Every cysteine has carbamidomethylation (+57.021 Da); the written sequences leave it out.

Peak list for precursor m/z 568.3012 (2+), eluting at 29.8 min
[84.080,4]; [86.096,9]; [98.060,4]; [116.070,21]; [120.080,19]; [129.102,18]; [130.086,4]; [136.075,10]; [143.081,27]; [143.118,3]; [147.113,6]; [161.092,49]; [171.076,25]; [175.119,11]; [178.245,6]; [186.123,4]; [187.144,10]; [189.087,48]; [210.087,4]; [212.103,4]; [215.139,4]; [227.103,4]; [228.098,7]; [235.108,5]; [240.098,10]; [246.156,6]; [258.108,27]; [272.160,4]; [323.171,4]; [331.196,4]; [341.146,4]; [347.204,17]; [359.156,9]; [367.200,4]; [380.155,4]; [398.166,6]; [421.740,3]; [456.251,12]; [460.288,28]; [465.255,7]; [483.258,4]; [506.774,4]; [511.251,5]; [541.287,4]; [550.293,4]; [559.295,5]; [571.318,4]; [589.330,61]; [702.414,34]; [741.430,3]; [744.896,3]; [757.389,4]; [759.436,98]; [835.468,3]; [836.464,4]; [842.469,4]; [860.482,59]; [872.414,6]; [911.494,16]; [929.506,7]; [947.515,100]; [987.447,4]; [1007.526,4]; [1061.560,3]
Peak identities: 86.096: immonium L/I, 161.092: a2, 171.076: b2-H2O, 175.119: y1, 187.144: internal LT-CO, 189.087: b2, 215.139: internal LT, 246.156: y2, 258.108: b3-H2O, 272.160: internal TGL, 347.204: y3, 359.156: b4-H2O, 421.740: y8-H2O 2+, 460.288: y4, 465.255: y9-H2O 2+, 559.295: parent-H2O 2+, 571.318: y5-H2O, 589.330: y5, 702.414: y6, 741.430: y7-H2O, 759.436: y7, 842.469: y8-H2O, 860.482: y8, 929.506: y9-H2O, 947.515: y9
Proposed peptide: STSTGLELTAR
Reliability: confident
Modified residues: none; Theoretical neutral mass: 1134.5881 Da; Backbone bonds with an ion: 9 of 10

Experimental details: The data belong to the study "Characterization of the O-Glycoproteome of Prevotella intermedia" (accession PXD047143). The material is from Prevotella intermedia ATCC 25611 = DSM 20706. Conditions of this sample: strain: ATCC 25611. Proteins were digested with trypsin. What were the spectra measured on? Orbitrap Fusion Lumos.